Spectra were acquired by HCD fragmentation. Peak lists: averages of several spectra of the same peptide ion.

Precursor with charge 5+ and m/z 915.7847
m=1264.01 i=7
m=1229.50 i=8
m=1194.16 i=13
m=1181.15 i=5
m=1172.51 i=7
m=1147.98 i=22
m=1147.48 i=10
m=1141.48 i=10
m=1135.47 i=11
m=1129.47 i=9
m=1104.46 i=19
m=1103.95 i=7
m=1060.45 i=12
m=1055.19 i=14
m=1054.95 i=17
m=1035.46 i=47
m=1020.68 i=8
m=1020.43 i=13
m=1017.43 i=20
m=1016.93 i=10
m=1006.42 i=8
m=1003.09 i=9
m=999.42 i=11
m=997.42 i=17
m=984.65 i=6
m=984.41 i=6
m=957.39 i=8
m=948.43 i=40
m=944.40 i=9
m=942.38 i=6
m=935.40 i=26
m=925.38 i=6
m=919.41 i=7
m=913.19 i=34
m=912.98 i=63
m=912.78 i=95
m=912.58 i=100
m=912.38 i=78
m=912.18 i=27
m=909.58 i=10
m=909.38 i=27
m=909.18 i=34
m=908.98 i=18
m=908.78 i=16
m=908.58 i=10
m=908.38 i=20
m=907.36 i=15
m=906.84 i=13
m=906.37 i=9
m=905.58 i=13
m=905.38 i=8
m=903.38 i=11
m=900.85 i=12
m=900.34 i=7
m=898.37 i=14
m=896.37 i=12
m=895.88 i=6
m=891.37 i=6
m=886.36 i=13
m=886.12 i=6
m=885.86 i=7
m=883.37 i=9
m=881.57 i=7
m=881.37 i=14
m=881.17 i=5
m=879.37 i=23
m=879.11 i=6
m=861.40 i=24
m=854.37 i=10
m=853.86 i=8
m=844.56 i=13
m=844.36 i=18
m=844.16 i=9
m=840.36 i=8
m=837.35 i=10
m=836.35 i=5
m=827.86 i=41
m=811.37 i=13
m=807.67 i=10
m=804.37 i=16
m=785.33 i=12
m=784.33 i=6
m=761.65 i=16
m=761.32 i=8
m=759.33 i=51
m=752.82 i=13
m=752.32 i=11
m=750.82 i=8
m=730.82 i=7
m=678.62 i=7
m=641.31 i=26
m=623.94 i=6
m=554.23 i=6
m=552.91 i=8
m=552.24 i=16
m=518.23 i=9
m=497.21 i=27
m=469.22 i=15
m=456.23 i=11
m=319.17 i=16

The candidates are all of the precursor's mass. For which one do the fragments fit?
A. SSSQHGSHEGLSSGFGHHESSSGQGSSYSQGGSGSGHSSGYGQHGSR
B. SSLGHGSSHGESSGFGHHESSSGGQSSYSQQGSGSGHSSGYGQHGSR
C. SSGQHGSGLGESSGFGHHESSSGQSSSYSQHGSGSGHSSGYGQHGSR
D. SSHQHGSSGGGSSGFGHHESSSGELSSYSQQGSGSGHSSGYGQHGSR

(C)
Compare the matched b and y ions: 18 for A, 13 for B, 28 for C and 14 for D.

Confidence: almost certain
Annotated peaks: 319.17 is y3, 456.23 is y4, 641.31 is y6, 804.37 is y7, 861.40 is y8, 948.43 is y9, 1035.46 is y10, 518.23 is y10 2+, 1172.51 is y11, 730.82 is y15 2+, 759.33 is y16 2+, 827.86 is y17 2+, 552.24 is y17 3+, 935.40 is y19 2+, 623.94 is y19 3+, 1016.93 is y20 2+, 1060.45 is y21 2+, 1103.95 is y22 2+, 1147.48 is y23 2+, 1135.47 is y34 3+, 898.37 is y46 5+, 497.21 is b5, 554.23 is b6, 811.37 is b9, 997.42 is b11, 785.33 is b17 2+, 853.86 is b18 2+, 1141.48 is b24 2+, 761.32 is b24 3+, 844.36 is y8-NH3, 1017.43 is y10-H2O, 750.82 is y16-NH3 2+, 883.37 is y18-NH3 2+, 909.38 is b19-H2O 2+, 469.22 is a5, 912.18 is precursor-H2O 5+, 912.38 is precursor-NH3 5+, 761.65 is b24 3+ iso1, 854.37 is b18 2+ iso1, 912.58 is precursor-NH3 5+ iso1, 912.78 is precursor-NH3 5+ iso2, 912.98 is precursor-NH3 5+ iso3, 1147.98 is y23 2+ iso1